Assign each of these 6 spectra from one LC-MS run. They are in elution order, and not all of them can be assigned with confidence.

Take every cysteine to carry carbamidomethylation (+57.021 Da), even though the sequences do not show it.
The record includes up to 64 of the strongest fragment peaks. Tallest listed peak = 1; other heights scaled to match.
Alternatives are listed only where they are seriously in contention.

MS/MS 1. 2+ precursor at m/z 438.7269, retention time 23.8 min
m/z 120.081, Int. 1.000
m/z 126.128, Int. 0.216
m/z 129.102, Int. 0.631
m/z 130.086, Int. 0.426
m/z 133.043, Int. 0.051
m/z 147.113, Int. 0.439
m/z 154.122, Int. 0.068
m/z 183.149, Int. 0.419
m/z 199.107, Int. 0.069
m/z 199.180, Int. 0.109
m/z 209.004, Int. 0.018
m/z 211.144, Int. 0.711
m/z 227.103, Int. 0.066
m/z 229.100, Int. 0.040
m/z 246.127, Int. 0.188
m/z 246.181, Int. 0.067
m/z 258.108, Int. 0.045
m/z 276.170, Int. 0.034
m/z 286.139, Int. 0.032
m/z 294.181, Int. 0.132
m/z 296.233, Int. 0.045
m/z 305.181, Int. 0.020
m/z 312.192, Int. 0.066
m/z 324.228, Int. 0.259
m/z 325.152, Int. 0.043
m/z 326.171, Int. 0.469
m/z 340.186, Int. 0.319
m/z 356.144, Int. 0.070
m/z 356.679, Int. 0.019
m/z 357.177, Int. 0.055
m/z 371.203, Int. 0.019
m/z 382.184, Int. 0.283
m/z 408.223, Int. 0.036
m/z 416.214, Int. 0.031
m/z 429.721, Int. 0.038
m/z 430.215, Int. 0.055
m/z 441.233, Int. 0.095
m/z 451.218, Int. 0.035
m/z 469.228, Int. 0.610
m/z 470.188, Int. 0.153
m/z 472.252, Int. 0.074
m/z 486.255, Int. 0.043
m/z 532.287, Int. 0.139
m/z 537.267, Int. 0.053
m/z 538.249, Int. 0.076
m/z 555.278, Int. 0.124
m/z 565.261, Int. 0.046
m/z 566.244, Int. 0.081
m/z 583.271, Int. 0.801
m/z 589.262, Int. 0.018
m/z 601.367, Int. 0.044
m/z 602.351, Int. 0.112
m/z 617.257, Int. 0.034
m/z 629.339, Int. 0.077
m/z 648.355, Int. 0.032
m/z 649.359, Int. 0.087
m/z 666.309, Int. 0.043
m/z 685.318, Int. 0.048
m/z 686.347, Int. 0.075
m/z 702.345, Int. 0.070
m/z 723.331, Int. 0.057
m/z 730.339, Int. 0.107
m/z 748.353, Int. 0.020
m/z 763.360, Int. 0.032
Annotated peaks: [(147.113, "y1 +K"), (408.223, "y3 +AW(+3.99)"), (537.267, "y4 +E"), (666.309, "y5 +E"), (763.360, "y6 +P"), (382.184, "y6 2+"), (211.144, "b2 +LP"), (340.186, "b3 +E"), (469.228, "b4 +E"), (730.339, "b6 +AW(+3.99)"), (129.102, "y1-H2O"), (130.086, "y1-NH3"), (451.218, "b4-H2O"), (183.149, "a2"), (312.192, "a3"), (441.233, "a4"), (702.345, "a6"), (429.721, "parent-H2O 2+"), (430.215, "parent-NH3 2+"), (356.144, "int PEE"), (617.257, "int PEEAW(+3.99)")]
Top hit: LPEEAW(+3.99)K
Est. probability: 35%
Next best: LEPEAW(+3.99)K (prob. 35%)
Two adjacent residues could be the other way round.

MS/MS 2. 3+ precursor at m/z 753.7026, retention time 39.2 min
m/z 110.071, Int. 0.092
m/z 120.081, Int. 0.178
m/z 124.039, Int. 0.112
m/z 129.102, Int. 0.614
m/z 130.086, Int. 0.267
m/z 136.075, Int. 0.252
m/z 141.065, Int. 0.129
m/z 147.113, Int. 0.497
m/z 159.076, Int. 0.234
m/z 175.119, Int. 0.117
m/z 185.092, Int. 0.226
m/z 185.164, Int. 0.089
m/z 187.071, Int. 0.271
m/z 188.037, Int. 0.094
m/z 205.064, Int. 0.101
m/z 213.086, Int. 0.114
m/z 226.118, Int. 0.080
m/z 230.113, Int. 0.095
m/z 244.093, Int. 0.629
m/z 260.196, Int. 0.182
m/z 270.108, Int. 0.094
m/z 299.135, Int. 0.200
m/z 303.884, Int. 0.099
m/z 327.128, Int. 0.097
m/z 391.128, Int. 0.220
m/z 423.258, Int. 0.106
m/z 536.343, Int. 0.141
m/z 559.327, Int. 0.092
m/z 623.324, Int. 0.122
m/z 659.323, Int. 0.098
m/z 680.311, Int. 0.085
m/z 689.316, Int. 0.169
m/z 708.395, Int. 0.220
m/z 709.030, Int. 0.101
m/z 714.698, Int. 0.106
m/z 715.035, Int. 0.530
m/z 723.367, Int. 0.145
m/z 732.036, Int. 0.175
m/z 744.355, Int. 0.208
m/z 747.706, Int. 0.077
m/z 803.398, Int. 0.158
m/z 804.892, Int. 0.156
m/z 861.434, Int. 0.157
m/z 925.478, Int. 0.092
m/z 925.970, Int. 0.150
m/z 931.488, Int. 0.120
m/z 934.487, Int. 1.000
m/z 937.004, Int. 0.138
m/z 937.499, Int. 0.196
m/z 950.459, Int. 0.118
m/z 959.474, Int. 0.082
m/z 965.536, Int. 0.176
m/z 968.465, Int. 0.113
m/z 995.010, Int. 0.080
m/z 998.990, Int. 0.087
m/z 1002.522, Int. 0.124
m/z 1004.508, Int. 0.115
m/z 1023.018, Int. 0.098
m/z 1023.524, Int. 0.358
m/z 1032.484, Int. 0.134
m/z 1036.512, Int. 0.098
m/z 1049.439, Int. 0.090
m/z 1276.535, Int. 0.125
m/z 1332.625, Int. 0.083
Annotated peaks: [(147.113, "y1 +K"), (260.196, "y2 +I"), (423.258, "y3 +Y"), (536.343, "y4 +L"), (708.395, "y6 +GD"), (965.536, "y8 +EK"), (934.487, "y15 2+"), (1036.512, "y17 2+ +GM(+15.99)"), (187.071, "b2 +GE"), (244.093, "b3 +G"), (391.128, "b4 +M(+15.99)"), (1049.439, "b9"), (129.102, "y1-H2O"), (130.086, "y1-NH3"), (925.478, "y15-H2O 2+"), (925.970, "y15-NH3 2+"), (327.128, "b4-CH4SO"), (1276.535, "b11-NH3"), (159.076, "a2"), (732.036, "parent-CH4SO 3+"), (205.064, "int GM(+15.99)"), (226.118, "int PQ"), (659.323, "int PQYRN"), (120.081, "imm. F"), (136.075, "imm. Y")]
Top hit: GEGM(+15.99)PQYRNPFEKGDLYIK isolated at M+1
Est. probability: 99%
Next best: n/a
Backbone bonds with an ion: 10 of 18 | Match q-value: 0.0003

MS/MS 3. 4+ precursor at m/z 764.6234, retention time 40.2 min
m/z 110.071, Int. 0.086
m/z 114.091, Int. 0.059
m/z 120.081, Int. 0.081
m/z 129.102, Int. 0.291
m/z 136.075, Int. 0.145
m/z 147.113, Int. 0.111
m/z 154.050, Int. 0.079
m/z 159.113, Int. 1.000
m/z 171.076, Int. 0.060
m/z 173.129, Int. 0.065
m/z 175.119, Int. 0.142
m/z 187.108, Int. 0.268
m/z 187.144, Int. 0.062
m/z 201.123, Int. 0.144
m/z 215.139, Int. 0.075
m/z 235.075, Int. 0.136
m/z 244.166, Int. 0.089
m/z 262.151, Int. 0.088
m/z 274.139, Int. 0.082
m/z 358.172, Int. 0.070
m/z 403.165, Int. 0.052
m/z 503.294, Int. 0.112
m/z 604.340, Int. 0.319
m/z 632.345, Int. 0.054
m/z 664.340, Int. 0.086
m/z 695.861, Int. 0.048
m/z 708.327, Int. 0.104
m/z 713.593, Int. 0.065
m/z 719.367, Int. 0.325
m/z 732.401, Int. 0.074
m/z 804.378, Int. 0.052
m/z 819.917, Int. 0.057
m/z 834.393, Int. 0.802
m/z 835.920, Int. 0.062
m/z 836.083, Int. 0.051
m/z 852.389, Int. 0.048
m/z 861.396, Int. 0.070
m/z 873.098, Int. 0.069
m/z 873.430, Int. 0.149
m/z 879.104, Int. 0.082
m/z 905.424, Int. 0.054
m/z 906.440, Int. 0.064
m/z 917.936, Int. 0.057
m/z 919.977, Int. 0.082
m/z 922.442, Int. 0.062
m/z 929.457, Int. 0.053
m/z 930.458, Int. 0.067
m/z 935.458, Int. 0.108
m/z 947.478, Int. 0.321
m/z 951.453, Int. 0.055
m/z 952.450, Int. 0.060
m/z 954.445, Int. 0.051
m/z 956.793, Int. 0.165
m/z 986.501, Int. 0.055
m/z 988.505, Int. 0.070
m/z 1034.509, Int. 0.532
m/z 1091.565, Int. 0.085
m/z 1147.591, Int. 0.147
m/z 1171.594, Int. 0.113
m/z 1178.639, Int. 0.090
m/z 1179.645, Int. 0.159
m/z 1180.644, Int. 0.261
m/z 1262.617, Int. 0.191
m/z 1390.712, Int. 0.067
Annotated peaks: [(175.119, "y1 +R"), (503.294, "y4 +SQI"), (604.340, "y5 +T"), (719.367, "y6 +D"), (834.393, "y7 +D"), (947.478, "y8 +I"), (1034.509, "y9 +S"), (1147.591, "y10 +L"), (1262.617, "y11 +D"), (1390.712, "y12 +K"), (695.861, "y12 2+"), (819.917, "y14 2+ +TF"), (919.977, "y16 2+ +SI"), (988.505, "y17 2+ +H"), (836.083, "y22 3+"), (956.793, "y25 3+ +SM(+15.99)Q"), (187.108, "b2 +SV"), (274.139, "b3 +S"), (954.445, "b17 2+"), (930.458, "y8-NH3"), (403.165, "b4-H2O"), (159.113, "a2"), (173.129, "int SI-CO"), (187.144, "int IT-CO"), (201.123, "int SI"), (215.139, "int IT"), (235.075, "int SM(+15.99)"), (110.071, "imm. H"), (120.081, "imm. F")]
Top hit: SVSM(+15.99)QDEGKTHSITFKDLSIDDTSQIR isolated at M+1
Est. probability: 99%
Next best: n/a
Backbone bonds with an ion: 16 of 26 | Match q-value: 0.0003

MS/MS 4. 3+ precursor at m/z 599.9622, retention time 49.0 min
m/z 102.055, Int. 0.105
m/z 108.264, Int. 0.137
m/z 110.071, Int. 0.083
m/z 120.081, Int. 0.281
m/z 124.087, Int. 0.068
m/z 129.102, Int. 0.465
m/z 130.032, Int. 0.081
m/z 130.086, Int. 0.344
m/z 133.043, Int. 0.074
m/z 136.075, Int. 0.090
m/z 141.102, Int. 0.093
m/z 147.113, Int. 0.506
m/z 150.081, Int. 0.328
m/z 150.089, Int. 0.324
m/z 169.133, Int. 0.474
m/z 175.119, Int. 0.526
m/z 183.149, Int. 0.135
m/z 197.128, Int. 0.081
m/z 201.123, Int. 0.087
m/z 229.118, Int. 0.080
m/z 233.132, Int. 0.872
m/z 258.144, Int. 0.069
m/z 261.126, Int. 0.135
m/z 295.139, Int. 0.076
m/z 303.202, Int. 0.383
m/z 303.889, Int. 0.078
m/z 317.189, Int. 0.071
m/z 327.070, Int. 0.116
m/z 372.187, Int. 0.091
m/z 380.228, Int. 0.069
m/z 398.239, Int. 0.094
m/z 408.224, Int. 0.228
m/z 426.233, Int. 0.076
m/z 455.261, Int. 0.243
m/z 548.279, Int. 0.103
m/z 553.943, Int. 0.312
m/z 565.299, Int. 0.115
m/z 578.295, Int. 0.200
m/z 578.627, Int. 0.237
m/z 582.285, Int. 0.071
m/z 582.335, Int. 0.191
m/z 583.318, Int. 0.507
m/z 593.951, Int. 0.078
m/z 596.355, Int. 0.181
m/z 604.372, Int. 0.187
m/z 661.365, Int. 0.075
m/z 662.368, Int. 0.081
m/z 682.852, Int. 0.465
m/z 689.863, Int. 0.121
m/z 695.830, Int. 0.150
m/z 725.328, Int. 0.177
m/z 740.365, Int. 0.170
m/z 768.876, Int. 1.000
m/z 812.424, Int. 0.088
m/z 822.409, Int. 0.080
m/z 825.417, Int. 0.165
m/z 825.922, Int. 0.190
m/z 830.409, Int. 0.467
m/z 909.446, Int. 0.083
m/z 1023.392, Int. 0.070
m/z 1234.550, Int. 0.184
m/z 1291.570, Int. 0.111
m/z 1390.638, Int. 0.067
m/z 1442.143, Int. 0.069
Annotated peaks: [(147.113, "y1 +K"), (303.202, "y3 +GV"), (565.299, "y5 +FD"), (725.328, "y6 +C"), (909.446, "y8 +AL"), (682.852, "y12 2+"), (740.365, "y13 2+ +N(+0.98)"), (768.876, "y14 2+ +G"), (825.417, "y15 2+ +L"), (261.126, "b2 +M(+15.99)L"), (129.102, "y1-H2O"), (130.086, "y1-NH3"), (197.128, "b2-CH4SO"), (233.132, "a2"), (578.295, "parent-CH4SO 3+"), (593.951, "parent-NH3 3+"), (102.055, "imm. E"), (120.081, "imm. F"), (133.043, "imm. C(cam)"), (578.627, "parent-CH4SO 3+ 13C"), (825.922, "y15 2+ 13C")]
Top hit: M(+15.99)LGN(+0.98)GRLEALCFDGVK isolated at M+1
Est. probability: 80%
Next best: n/a

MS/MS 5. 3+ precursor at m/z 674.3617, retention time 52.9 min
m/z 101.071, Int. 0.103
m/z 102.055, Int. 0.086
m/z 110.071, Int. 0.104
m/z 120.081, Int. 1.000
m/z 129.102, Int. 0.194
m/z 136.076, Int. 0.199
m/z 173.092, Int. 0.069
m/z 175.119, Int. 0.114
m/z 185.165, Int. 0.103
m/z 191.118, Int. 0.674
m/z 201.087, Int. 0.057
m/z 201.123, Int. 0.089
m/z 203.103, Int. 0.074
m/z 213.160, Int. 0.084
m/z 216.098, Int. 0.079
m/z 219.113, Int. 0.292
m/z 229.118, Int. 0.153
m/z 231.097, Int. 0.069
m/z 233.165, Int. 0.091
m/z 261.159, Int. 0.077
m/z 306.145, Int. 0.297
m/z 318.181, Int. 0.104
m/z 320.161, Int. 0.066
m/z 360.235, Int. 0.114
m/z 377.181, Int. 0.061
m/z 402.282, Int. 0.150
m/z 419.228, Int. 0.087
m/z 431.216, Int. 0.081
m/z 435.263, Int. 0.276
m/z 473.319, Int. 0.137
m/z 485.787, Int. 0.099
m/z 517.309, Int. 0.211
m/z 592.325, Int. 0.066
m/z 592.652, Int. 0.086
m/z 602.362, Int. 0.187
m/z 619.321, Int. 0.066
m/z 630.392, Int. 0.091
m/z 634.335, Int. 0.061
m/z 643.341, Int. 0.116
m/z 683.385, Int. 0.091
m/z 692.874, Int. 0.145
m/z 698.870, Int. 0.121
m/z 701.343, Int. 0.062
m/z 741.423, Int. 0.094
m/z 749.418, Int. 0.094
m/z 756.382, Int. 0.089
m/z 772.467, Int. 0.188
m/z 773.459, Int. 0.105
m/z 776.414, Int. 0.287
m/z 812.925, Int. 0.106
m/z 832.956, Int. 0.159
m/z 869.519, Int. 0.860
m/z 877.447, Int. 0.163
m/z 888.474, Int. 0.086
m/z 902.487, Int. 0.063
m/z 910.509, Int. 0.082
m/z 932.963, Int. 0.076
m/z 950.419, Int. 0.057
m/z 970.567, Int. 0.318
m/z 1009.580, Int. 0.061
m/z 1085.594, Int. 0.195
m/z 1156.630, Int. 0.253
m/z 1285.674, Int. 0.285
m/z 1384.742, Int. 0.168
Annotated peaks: [(360.235, "y3 +GRK"), (473.319, "y4 +I"), (602.362, "y5 +Q(+0.98)"), (772.467, "y7 +GI"), (869.519, "y8 +P"), (435.263, "y8 2+"), (970.567, "y9 +T"), (485.787, "y9 2+"), (1085.594, "y10 +D"), (1156.630, "y11 +A"), (1285.674, "y12 +E"), (643.341, "y12 2+"), (1384.742, "y13 +V"), (692.874, "y13 2+"), (749.418, "y14 2+ +I"), (219.113, "b2 +AF"), (320.161, "b3 +T"), (377.181, "b4 +G"), (129.102, "y1-H2O"), (634.335, "y12-H2O 2+"), (619.321, "b6-H2O"), (191.118, "a2"), (173.092, "int EA-CO"), (185.165, "int IV-CO"), (201.087, "int EA"), (201.123, "int VE-CO"), (213.160, "int IV"), (229.118, "int VE"), (233.165, "int FI-CO"), (261.159, "int FI"), (306.145, "int FTG"), (318.181, "int GFI"), (419.228, "int TGFI"), (102.055, "imm. E"), (120.081, "imm. F")]
Top hit: AFTGFIVEADTPGIQ(+0.98)IGRK
Est. probability: 99%
Next best: n/a
Backbone bonds with an ion: 14 of 18 | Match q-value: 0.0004

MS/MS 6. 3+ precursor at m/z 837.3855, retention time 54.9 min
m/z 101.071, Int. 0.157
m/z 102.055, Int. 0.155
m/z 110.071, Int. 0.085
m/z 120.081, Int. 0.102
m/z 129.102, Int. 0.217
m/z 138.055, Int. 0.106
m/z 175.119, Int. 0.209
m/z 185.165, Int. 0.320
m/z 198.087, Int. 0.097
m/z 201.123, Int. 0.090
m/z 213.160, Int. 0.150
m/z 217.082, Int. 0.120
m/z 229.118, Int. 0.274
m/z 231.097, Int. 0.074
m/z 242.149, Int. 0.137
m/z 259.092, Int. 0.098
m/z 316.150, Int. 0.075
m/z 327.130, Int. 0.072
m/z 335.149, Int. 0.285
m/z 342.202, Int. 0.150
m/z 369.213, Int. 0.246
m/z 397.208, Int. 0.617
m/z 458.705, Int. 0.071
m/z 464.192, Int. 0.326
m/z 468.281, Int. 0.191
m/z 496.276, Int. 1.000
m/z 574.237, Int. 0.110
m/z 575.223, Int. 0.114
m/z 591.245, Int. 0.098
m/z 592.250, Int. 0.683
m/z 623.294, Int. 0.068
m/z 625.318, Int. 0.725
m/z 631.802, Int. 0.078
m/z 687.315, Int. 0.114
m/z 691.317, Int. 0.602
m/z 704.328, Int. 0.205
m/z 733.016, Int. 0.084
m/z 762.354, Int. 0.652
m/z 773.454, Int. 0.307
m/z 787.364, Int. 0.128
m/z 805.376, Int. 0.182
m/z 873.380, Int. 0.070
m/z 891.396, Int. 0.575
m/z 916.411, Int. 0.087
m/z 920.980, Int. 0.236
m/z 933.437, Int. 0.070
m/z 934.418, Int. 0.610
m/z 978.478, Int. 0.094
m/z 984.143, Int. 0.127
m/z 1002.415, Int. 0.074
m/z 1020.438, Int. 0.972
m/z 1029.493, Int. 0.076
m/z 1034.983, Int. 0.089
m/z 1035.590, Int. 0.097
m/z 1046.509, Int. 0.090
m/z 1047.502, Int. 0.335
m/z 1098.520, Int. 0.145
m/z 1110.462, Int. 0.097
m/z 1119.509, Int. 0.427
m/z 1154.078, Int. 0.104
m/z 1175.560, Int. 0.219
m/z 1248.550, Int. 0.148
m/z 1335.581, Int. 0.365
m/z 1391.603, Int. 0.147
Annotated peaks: [(175.119, "y1 +R"), (335.149, "y2 +C"), (464.192, "y3 +E"), (592.250, "y4 +Q"), (691.317, "y5 +V"), (762.354, "y6 +A"), (891.396, "y7 +E"), (1020.438, "y8 +E"), (1119.509, "y9 +V"), (1248.550, "y10 +E"), (1335.581, "y11 +S"), (591.245, "b5"), (704.328, "b6 +L"), (805.376, "b7 +T"), (934.418, "b8 +Q(+0.98)"), (1047.502, "b9 +L"), (1175.560, "b10 +Q"), (631.802, "b11 2+ +S"), (574.237, "y4-H2O"), (575.223, "y4-NH3"), (873.380, "y7-H2O"), (787.364, "b7-H2O"), (916.411, "b8-H2O"), (458.705, "b8-H2O 2+"), (1029.493, "b9-H2O"), (201.123, "int DL-CO"), (217.082, "int ES"), (229.118, "int DL"), (231.097, "int TQ(+0.98)"), (242.149, "int LQ"), (259.092, "int EE"), (316.150, "int SDL"), (101.071, "imm. Q"), (102.055, "imm. E")]
Top hit: KMESDLTQ(+0.98)LQSEVEEAVQECR
Est. probability: 98%
Next best: n/a
Backbone bonds with an ion: 16 of 20 | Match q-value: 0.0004

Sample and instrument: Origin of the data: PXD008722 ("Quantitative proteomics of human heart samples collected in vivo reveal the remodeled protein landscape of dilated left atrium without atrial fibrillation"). The sample comes from Homo sapiens. Conditions of this sample: material: right atrium biopsy; clinical group: mitral valve regurgitation; fraction: 1. Digestion of the proteins employed trypsin. Mass spectrometer: Q Exactive. Fragmentation method: HCD.